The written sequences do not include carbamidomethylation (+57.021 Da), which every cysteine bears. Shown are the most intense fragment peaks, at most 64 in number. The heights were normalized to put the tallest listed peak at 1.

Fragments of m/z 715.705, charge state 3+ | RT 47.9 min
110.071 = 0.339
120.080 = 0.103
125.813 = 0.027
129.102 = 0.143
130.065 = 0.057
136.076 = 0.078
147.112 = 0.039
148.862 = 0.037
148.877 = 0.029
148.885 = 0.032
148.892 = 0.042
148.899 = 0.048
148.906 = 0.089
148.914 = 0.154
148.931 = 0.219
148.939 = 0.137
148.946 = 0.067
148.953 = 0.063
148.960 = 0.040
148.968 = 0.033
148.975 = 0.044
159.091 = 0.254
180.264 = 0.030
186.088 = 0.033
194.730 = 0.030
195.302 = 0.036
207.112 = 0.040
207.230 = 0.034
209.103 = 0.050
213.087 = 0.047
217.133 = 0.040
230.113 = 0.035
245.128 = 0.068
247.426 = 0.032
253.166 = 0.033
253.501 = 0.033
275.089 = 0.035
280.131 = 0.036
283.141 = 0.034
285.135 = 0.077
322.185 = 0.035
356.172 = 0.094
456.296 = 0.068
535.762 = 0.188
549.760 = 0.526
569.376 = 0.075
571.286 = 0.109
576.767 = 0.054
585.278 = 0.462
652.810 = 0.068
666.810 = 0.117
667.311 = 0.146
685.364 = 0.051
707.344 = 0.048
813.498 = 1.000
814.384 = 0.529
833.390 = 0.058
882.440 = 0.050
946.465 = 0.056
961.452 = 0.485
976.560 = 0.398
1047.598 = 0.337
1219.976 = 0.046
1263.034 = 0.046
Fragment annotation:
- 110.071: imm H
- 120.080: imm F
- 136.076: imm Y
- 159.091: imm W
- 209.103: HA internal
- 217.133: PF-28 internal
- 245.128: PF internal
- 253.166: b2-17
- 285.135: FH internal
- 356.172: FHA internal
- 456.296: y4
- 549.760: b9(2+)
- 569.376: y5
- 576.767: b10-17(2+)
- 585.278: b10(2+)
- 666.810: b11(2+)
- 667.311: b11(2+) 13C
- 813.498: y7
- 814.384: b7
- 961.452: b8
- 976.560: y8
- 1047.598: y9
Rank 1: IRWDGADFHAYPFIALPR
Confidence in the match: high
Lower-ranked matches: nothing close
Modifications: none
Molecular formula: C103H145N27O24
Monoisotopic mass: 2144.0956 Da
Share of listed intensity explained: 68%
Bond coverage: 7 of 17
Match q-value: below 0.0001
Measured neutral mass: 2144.093 Da

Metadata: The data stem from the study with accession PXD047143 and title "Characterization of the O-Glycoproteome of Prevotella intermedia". This one is from Prevotella intermedia ATCC 25611 = DSM 20706. The sample: strain: ATCC 25611. enzyme=trypsin. The instrument used was Orbitrap Fusion Lumos.